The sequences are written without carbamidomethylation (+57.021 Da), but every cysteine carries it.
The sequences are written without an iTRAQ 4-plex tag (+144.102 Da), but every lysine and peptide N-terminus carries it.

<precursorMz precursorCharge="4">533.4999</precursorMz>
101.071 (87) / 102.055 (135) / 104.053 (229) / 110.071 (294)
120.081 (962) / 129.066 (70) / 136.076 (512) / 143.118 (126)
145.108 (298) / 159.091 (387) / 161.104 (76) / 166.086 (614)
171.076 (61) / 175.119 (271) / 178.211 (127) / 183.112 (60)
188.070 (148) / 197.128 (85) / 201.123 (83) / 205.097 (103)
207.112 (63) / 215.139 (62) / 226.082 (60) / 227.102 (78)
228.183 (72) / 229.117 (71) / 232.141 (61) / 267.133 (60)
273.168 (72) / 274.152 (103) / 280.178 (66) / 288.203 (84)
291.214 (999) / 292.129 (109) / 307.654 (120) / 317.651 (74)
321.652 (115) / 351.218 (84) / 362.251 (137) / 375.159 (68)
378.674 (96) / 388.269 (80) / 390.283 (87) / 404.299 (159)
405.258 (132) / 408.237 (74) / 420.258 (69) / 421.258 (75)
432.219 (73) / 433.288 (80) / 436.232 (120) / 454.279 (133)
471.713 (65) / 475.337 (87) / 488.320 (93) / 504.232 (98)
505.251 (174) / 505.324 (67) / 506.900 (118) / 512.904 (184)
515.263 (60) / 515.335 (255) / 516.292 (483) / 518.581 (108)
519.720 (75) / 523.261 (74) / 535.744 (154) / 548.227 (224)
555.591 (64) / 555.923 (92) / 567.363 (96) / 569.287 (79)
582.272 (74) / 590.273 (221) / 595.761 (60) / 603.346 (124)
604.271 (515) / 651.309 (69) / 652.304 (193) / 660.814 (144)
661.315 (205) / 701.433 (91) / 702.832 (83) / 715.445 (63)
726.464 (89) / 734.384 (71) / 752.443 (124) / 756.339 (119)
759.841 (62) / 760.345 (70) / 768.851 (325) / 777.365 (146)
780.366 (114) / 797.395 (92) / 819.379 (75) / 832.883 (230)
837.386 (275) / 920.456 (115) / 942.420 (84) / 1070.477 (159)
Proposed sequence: EGSSHNWQHITDQIGMF (prob. 0.99)
Chemical formula: C90[13C]3H135N26[15N]O29S; Monoisotopic mass: 2129.9711 Da; Precursor error: -0.3 ppm; Intensity explained: 40%; Cleavages seen: 10 of 16; From protein: Aspartate aminotransferase, mitochondrial (Got2, P05202); Protein positions: 365-381; Neutral mass: 2129.970 Da; Termini: one end was not made by the enzyme
Annotated peaks: {"imm(Q)": 101.071, "imm(E)": 102.055, "imm(M)": 104.053, "imm(H)": 110.071, "imm(F)": 120.081, "intact tag": 145.108, "imm(W)": 159.091, "y1": 166.086, "b1": 274.152, "b5^2": 321.652, "b6^2": 378.674, "b7^2": 471.713, "b12^3": 512.904, "b8^2": 535.744, "b13^3": 555.591, "b13^3 isotope": 555.923, "b9-NH3^2": 595.761, "b9^2": 604.271, "b10-NH3^2": 652.304, "b10^2": 660.814, "b10^2 isotope": 661.315, "b6": 756.339, "b12-H2O^2": 759.841, "b12-NH3^2": 760.345, "b12^2": 768.851, "b13^2": 832.883, "b7": 942.420, "b8": 1070.477}

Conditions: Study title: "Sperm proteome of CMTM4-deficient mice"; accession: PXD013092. Organism of origin: Mus musculus. Cleaved with trypsin. Spectra were acquired on Q Exactive.